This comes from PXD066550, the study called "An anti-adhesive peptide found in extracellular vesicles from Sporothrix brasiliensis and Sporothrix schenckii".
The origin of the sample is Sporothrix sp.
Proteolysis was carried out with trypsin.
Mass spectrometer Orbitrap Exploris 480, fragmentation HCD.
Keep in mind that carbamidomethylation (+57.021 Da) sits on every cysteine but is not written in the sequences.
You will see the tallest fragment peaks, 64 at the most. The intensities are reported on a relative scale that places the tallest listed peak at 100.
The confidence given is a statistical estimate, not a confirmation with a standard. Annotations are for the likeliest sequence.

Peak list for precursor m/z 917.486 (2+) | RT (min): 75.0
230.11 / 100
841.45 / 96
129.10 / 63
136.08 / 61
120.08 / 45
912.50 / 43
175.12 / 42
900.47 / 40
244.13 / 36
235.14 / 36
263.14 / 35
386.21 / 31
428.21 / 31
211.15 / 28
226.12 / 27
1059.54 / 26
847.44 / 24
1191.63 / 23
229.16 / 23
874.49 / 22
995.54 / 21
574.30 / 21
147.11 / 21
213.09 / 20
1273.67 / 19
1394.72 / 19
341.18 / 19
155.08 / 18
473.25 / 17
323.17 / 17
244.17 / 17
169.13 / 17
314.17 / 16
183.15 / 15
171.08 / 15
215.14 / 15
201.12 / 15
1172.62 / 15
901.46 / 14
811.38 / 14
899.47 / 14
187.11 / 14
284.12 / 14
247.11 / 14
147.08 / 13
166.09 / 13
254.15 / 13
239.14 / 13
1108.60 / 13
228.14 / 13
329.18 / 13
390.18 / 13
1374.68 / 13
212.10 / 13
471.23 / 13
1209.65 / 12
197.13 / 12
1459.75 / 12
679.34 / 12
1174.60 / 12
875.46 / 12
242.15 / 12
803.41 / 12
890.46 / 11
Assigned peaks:
y1 +R	175.12
y4 +PGG	386.21
y5 +S	473.25
y6 +T	574.30
y9 +PGL	841.45
y10 +A	912.50
y11 +M[Oxidation]	1059.54
y12 +L	1172.62
y13 +T	1273.67
b2 +YV	263.14
y11-CH4SO	995.54
a2	235.14
PGG internal	212.10
APG internal	226.12
LGG internal	228.14
GAT internal	230.11
Y immonium	136.08
Assignment: YVLGGATLM[Oxidation]APGLTSPGGR
ID confidence: very high, 99%
Modified residues: oxidation on M9 | Explained intensity: 41% | Backbone bonds with an ion: 10 of 18 | Observed mass: 1832.957 Da